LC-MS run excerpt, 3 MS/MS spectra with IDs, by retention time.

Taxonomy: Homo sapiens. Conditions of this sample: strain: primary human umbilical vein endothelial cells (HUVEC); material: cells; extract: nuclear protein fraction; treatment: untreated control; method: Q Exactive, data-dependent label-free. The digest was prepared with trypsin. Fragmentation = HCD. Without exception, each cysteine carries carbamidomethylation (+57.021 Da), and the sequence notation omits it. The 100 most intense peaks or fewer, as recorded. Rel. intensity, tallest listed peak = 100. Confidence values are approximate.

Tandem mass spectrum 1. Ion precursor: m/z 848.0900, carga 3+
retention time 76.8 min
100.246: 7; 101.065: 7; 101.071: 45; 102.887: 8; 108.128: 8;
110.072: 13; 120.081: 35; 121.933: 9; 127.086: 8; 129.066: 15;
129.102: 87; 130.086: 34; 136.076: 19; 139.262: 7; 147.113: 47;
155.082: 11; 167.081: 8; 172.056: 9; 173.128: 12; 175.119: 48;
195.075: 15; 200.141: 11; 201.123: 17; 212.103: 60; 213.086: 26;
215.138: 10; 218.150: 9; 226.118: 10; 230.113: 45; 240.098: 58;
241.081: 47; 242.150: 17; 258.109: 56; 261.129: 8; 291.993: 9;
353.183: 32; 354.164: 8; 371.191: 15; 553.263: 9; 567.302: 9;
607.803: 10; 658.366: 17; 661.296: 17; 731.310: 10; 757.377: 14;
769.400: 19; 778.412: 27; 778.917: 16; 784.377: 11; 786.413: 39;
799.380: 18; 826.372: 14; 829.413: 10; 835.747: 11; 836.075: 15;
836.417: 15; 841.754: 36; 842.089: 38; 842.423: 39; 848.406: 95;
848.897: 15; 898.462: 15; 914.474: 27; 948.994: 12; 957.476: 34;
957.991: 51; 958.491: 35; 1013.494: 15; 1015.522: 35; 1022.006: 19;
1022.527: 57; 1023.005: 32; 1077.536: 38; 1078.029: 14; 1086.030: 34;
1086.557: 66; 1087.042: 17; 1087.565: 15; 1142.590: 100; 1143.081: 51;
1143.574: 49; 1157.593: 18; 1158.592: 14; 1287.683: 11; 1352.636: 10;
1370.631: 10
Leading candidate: QELQETQERLEAATQQNQQLR as its M+1 isotope
Probability: 85%
Ion assignments:
  1142.590 y19^2
  1086.557 y9
  240.098 b2-H2O
  258.109 b2
  175.119 y1
  241.081 b2-NH3
  230.113 a2
  101.071 a1
  786.413 y6
  842.423 precursor-H2O^3 M+2
  1077.536 y18-NH3^2
  842.089 precursor-H2O^3 M+1
  841.754 precursor-H2O^3
  1015.522 y8
  957.476 y16^2
  1086.030 y18^2
  353.183 b3-H2O
  914.474 y7
  778.412 y13^2
  769.400 y6-NH3
  1022.006 y17^2
  1157.593 y10
  658.366 y5
  242.150 internal-LQ
  778.917 y13^2 M+1
  371.191 b3
  898.462 y15-NH3^2
  1087.565 y9 M+1
  1013.494 y17-NH3^2
  1078.029 y18-NH3^2 M+1
  1158.592 y10 M+1
  948.994 y16-NH3^2
  354.164 b3-NH3

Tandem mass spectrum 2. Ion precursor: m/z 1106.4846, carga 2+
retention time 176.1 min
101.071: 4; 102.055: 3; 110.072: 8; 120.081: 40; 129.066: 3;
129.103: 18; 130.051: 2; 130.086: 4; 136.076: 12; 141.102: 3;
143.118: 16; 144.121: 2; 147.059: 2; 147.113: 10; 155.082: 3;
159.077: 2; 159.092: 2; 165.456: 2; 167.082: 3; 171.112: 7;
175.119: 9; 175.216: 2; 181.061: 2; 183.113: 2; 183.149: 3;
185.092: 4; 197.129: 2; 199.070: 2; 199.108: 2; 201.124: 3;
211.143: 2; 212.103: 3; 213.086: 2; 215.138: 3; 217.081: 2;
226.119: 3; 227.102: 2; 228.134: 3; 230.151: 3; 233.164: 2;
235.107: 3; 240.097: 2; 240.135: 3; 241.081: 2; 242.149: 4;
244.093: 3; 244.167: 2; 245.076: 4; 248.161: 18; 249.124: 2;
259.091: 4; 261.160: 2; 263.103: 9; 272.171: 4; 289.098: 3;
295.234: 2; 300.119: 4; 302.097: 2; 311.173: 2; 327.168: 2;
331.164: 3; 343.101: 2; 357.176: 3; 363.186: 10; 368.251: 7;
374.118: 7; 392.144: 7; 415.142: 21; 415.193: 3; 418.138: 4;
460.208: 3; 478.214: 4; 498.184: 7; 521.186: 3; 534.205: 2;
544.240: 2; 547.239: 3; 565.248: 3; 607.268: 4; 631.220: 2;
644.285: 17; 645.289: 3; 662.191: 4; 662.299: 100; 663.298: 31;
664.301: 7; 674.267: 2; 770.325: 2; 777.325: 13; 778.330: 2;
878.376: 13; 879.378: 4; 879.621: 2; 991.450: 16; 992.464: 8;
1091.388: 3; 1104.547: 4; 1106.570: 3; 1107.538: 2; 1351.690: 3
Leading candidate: [+43.0058]-GLFDEEMNEILTDPSDDTK
Probability: 99%
Ion assignments:
  662.299 y6
  120.081 imm(F)
  663.298 y6 M+1
  129.103 y1-H2O
  248.161 y2
  644.285 y6-H2O
  991.450 y9
  878.376 y8
  777.325 y7
  363.186 y3
  147.113 y1
  263.103 internal-FD
  392.144 internal-FDE
  374.118 internal-DEE
  664.301 y6 M+2
  259.091 internal-EE
  130.086 y1-NH3
  300.119 internal-DPS
  245.076 internal-DE
  478.214 y4
  879.378 y8 M+1
  185.092 internal-PS
  1104.547 y10
  167.082 internal-PS-H2O
  102.055 imm(E)
  244.093 internal-NE
  357.176 internal-NEI
  521.186 internal-FDEE
  460.208 y4-H2O
  1091.388 b9-NH3
  230.151 y2-H2O
  645.289 y6-H2O M+1
  235.107 internal-FD-CO
  215.138 internal-LT
  547.239 y5-H2O
  565.248 y5
  241.081 internal-EE-H2O
  199.070 internal-TD-H2O
  217.081 internal-TD
  261.160 internal-LF
  778.330 y7 M+1
  213.086 internal-DP
  197.129 internal-LT-H2O
  233.164 internal-LF-CO

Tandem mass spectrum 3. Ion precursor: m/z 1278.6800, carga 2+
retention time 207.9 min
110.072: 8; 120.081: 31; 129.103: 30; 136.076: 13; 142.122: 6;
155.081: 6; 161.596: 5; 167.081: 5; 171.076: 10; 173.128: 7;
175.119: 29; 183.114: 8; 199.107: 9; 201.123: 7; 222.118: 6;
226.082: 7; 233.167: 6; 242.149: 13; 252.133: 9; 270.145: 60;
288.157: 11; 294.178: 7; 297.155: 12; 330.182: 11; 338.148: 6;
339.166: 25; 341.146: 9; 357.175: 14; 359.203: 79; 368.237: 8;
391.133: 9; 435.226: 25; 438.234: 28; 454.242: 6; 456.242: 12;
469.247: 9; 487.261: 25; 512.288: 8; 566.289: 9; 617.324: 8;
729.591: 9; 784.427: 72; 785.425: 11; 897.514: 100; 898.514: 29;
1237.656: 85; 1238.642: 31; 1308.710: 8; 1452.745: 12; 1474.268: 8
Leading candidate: STVFLSVGAIEGSAPGADLPSLQPSR
Probability: 90%
Ion assignments:
  897.514 y8
  1237.656 y12
  359.203 y3
  784.427 y7
  270.145 b3-H2O
  120.081 imm(F)
  175.119 y1
  898.514 y8 M+1
  487.261 y4
  435.226 b4
  357.175 internal-GADL
  242.149 internal-LQ
  297.155 internal-APGA
  1452.745 y15
  785.425 y7 M+1
  288.157 b3
  171.076 b2-H2O
  469.247 y4-H2O
  341.146 internal-PGAD
  183.114 internal-TV-H2O
  617.324 b6-H2O
  1308.710 y13
  173.128 internal-TV-CO
  201.123 internal-TV
  155.081 internal-PG